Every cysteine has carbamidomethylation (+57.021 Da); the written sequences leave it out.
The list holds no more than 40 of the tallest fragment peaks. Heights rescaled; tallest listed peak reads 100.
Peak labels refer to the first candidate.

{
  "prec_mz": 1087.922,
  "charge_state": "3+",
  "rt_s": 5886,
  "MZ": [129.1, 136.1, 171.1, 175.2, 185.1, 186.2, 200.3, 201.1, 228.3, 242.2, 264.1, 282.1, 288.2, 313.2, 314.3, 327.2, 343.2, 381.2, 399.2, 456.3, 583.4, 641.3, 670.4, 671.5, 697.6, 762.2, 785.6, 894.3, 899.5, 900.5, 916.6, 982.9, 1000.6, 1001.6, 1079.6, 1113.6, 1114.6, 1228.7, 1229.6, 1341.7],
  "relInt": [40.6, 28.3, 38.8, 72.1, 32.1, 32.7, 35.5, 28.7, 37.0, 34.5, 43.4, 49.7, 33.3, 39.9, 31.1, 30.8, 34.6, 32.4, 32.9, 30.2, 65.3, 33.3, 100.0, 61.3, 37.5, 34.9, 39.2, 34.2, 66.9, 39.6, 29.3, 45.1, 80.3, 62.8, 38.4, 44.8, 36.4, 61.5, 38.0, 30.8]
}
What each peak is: 136.1 = imm Y, 175.2 = y1, 228.3 = b2, 288.2 = y2, 343.2 = b3, 456.3 = b4, 583.4 = y5, 670.4 = y6, 785.6 = y7, 899.5 = y8, 900.5 = y8 iso1, 916.6 = b9-NH3, 1000.6 = y9, 1001.6 = y9 iso1, 1113.6 = y10, 1114.6 = y10 iso1, 1228.7 = y11, 1229.6 = y11 iso1, 1341.7 = y12
Putative peptide: QVDLIIHGGYLGQQPTTVIDLTNDSPVVLR, 99%
Mods: none | Molecular formula: C145H237N39O46 | Matched intensity: 54% | Bond coverage: 13 of 29 | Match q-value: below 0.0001 | Residues whose order the peaks leave open: Q1-V2, I5-V18, P26-V28

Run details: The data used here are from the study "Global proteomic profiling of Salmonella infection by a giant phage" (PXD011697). The specimen is from Salmonella phage SPN3US. Conditions of this sample: material: cells; medium: M9CA medium with glucose. The proteins had been digested by trypsin. Instrument | Orbitrap Fusion Lumos. Fragment masses are of low resolution, good to about 0.5 m/z.